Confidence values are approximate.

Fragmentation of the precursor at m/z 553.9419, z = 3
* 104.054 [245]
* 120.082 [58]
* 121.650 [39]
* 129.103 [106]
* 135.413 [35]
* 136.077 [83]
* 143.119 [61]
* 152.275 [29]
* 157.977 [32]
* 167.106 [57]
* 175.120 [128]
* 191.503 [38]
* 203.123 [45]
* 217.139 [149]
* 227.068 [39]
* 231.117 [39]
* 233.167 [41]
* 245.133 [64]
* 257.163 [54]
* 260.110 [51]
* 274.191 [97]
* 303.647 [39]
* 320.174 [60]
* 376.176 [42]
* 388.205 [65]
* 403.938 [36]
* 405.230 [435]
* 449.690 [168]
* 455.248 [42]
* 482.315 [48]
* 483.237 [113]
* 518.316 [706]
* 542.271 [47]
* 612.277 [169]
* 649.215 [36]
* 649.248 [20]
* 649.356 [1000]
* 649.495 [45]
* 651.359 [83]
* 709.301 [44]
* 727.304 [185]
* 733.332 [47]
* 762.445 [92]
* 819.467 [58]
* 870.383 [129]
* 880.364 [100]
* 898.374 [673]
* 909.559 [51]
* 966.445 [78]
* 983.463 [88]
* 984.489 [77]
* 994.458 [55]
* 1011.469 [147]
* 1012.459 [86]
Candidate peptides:
1. RYYEDNGLMIMVR 99%
Formula: C72H114N20O21S2
Intensity explained: 80%
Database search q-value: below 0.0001
Precursor neutral mass: 1658.804 Da
Peak assignments: y_5 649.356; y_4 518.316; b_7 898.374; y_3 405.230; immonium M 104.054; b_5 727.304; b_4 612.277; b_7²⁺ 449.690; internal-LM-CO 217.139; b_8 1011.469; a_7 870.383; y_1 175.120; b_3 483.237; b_7-H2O 880.364; y_2 274.191; y_6 762.445; a_8 983.463; immonium Y 136.077; y_3-NH3 388.205; internal-LM 245.133; b_2 320.174; y_7 819.467; y_2-NH3 257.163; internal-MV-CO 203.123; b_5-H2O 709.301; a_3 455.248; internal-MIM 376.176; internal-MV 231.117

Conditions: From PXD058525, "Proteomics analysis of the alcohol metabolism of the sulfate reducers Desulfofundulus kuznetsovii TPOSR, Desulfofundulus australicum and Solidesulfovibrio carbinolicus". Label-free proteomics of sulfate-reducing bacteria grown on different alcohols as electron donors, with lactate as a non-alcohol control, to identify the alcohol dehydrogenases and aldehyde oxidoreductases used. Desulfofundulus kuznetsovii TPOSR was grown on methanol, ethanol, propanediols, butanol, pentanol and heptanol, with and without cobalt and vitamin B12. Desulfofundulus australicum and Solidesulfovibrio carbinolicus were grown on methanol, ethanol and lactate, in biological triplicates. Conditions of this sample: material: cells; genotype: wild type; treatment: electron donor: ethanol; dose: 20 mM; medium: sulfate basal medium with cobalt and vitamin B12; time: mid-exponential phase. Protease for the digest: trypsin. Note that the data were acquired on Orbitrap Exploris 480 with HCD fragmentation.